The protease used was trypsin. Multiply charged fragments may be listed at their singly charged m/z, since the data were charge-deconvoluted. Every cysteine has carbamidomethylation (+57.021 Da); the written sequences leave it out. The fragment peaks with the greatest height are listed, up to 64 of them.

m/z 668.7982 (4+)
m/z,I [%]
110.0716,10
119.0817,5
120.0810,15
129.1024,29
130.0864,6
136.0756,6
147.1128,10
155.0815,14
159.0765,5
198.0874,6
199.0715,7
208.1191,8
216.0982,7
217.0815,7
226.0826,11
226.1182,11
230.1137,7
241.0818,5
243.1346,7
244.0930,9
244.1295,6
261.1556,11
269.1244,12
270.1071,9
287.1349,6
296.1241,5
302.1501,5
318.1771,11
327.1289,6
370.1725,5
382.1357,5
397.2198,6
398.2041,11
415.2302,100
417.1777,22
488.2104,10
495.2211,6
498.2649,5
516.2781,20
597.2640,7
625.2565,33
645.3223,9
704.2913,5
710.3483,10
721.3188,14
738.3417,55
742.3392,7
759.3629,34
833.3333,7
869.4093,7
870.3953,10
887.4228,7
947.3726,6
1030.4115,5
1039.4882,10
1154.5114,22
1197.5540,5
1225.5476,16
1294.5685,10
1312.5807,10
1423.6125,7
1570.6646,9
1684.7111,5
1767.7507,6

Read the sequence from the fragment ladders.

With a charge of 4+, the precursor at m/z 668.7982 amounts to 2671.164 Da as a neutral molecule.

y ions, from the C-terminus, starting at water plus a proton (19.018):
y1 147.1128: +128.0950 = K
y2 261.1556: +114.0428 = N
y3 318.1771: +57.0215 = G
y4 415.2302: +97.0531 = P
y5 516.2781: +101.0479 = T
y6 645.3223: +129.0442 = E
y7 759.3629: +114.0406 = N
y8 887.4228: +128.0599 = Q
Last y ion to MH+: 1784.75 = residues not identified by this step

b series, reading in from the N-terminus, initial value a proton (1.007):
b2 244.1295: +243.1222 = possibly D + K, or R + S (order not shown)
b(n) 625.2565: +381.1270 = residues not identified by this step
b(n) 738.3417: +113.0852 = L/I
b(n) 1039.4882: +301.1465 = residues not identified by this step
b(n) 1154.5114: +115.0232 = D
b(n) 1225.5476: +71.0362 = A
b(n) 1312.5807: +87.0331 = S
b(n) 1570.6646: +258.0839 = perhaps E + E
b(n) 1684.7111: +114.0465 = N

Joining the ladders at b 1684.7111 and y 887.4228: 101.04 = T

That gives (243.1222 Da)(381.1270 Da)L(301.1465 Da)DAS(258.0839 Da)NTQNETPGNK; these steps do not settle the rest. Each L may be isoleucine.

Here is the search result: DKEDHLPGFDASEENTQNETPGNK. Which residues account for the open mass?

DK weighs 243.122, for the gap of 243.1222.
EDH weighs 381.128, for the gap of 381.1270.
PGF weighs 301.143, for the gap of 301.1465.
EE weighs 258.085, for the gap of 258.0839.
Whole peptide: calculated 2671.163 Da, measured 2671.164.

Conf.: 99%
Fragment ions: y4 = 415.2302 | b6 = 738.3417 | y7 = 759.3629 | b5 = 625.2565 | y1-18 = 129.1024 | b10 = 1154.5114 | int. PGFD = 417.1777 | y5 = 516.2781 | b11 = 1225.5476 | imm(F) = 120.0810 | b13(2+) = 721.3188 | int. PG = 155.0815 | int. PGN = 269.1244 | y2 = 261.1556 | y3 = 318.1771 | y4-17 = 398.2041 | int. EN-18 = 226.0826 | b2-18 = 226.1182 | imm(H) = 110.0716 | y1 = 147.1128 | y8-17 = 870.3953 | b12-18 = 1294.5685 | b12 = 1312.5807 | b9 = 1039.4882 | int. PGFDA = 488.2104 | a6 = 710.3483 | y6 = 645.3223 | b14 = 1570.6646 | int. EN = 244.0930 | y4(2+) = 208.1191 | int. SE = 217.0815 | a5 = 597.2640 | y8 = 887.4228 | int. SE-18 = 199.0715 | y8-18 = 869.4093 | int. TQ = 230.1137 | y7-17 = 742.3392 | int. NT = 216.0982 | b13-18 = 1423.6125 | y1-17 = 130.0864 | y4-18 = 397.2198 | b16-18 = 1767.7507 | int. EDHL = 495.2211 | int. NT-18 = 198.0874 | b2 = 244.1295 | b15 = 1684.7111 | y5-18 = 498.2649 | int. EDH = 382.1357 | int. TPGN = 370.1725 | int. PGF = 302.1501 | int. AS = 159.0765 | a11 = 1197.5540